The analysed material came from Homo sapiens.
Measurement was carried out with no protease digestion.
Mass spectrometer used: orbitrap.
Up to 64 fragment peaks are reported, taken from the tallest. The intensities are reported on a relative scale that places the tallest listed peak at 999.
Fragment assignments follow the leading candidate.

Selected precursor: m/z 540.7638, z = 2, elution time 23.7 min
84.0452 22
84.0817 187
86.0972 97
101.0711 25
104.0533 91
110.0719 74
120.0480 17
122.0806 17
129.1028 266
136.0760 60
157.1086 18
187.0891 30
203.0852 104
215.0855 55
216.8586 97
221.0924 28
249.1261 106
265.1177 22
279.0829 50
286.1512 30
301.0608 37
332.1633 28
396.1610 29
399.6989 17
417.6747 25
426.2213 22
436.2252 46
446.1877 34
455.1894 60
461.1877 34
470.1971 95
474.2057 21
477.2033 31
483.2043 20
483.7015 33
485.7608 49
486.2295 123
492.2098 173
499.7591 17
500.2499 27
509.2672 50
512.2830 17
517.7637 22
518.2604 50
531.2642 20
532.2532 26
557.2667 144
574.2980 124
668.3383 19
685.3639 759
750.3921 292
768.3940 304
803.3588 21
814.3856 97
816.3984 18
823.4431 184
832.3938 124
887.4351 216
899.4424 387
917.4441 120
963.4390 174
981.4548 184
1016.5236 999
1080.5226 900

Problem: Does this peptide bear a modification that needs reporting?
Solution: Yes: oxidation on M7.

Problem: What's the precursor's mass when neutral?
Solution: Take the m/z, subtract 1.00728, multiply what remains by 2, and you get 1079.513 Da.

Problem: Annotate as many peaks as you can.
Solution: parent 1080.5226, b6 685.3639, b8-CH4SO 899.4424, b7-CH4SO 768.3940, Imm-K-NH3 84.0817, b8 963.4390, b5 557.2667, b7 832.3938, b4 486.2295, y2 249.1261, b7-H2O 814.3856, Imm-M 104.0533, b2 286.1512, y3 396.1610, y3-CH4SO 332.1633, parent-NH3++ 532.2532, Imm-E-H2O 84.0452, b6-NH3 668.3383

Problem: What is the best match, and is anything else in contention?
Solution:
1. REAEAKM(ox)MV, 98%

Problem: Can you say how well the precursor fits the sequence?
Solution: Since the calculated m/z is 540.7625, the error works out to +2.5 ppm.

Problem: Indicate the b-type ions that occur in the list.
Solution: b2, b4, b5, b6, b7 and b8.

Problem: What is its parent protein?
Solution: Sorting nexin-2 (SNX2, O60749), residues 428 to 436.

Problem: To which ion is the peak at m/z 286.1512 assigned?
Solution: The signal at m/z 286.1512 corresponds to b2, namely the first 2 residues (RE), charge 1+.